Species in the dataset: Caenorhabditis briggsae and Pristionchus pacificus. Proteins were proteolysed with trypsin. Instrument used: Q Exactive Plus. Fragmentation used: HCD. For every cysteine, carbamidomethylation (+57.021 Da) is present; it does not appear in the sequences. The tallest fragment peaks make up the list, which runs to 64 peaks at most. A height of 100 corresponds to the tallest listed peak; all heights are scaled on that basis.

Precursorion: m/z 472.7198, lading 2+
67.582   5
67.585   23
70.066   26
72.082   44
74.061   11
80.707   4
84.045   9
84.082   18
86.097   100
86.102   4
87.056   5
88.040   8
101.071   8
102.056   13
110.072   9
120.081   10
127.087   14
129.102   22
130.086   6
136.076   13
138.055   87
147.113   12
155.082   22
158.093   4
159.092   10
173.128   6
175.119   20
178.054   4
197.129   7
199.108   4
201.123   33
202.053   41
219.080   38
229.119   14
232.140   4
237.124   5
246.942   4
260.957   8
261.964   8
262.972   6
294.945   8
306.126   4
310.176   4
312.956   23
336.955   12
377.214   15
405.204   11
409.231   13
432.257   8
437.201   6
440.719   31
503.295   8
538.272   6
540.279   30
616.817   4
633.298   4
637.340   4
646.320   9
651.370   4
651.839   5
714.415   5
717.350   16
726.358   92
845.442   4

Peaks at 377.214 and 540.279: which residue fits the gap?
Observed 163.065, residue mass 163.063, matched to tyrosine (Y).

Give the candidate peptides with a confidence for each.
AM(ox)WYTTR
Confidence: firm

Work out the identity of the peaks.
imm T: 74.06
imm Y: 136.08
b2-CH4SO: 155.08
y1-NH3: 158.09
imm W: 159.09
y1: 175.12
b2: 219.08
y3: 377.21
y6-CH4SO^2: 405.20
y6^2: 437.20
prec-CH4SO^2: 440.72
y4: 540.28
y5: 726.36

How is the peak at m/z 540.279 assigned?
The m/z 540.279 peak is y4, meaning the last 4 residues (YTTR), charge 1+.